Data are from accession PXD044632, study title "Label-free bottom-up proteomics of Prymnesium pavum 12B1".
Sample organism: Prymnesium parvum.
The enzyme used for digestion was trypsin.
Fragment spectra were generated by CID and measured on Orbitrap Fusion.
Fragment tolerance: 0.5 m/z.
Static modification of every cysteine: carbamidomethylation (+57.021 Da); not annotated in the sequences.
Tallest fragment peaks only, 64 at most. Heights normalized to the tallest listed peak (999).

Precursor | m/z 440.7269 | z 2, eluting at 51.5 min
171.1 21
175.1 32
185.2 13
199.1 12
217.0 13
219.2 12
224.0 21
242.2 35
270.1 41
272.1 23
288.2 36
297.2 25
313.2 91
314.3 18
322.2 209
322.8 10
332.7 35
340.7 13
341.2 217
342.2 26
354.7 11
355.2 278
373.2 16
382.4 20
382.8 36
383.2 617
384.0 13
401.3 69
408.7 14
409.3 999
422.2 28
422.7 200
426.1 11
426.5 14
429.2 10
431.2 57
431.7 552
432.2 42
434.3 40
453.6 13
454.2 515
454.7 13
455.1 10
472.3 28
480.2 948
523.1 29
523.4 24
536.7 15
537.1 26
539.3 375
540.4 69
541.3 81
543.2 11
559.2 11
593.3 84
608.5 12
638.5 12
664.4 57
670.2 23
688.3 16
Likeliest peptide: ESALASFR
Match probability: 99%
Theoretical neutral mass: 879.4450 Da; Error: -6.6 ppm; Explained intensity: 69%; Species: Prymnesium parvum; Measured neutral mass: 879.439 Da; Residues the ladder does not order: E1-S2
Ion assignments: y3 = 409.3, y4 = 480.2, b4-H2O = 383.2, precursor-H2O²⁺ = 431.7, b5-H2O = 454.2, y2 = 322.2, y5 = 593.3, b6-H2O = 541.3, b4 = 401.3, y6 = 664.4, b3-H2O = 270.1, b3 = 288.2, y6²⁺ = 332.7, y1 = 175.1, b5 = 472.3, y5²⁺ = 297.2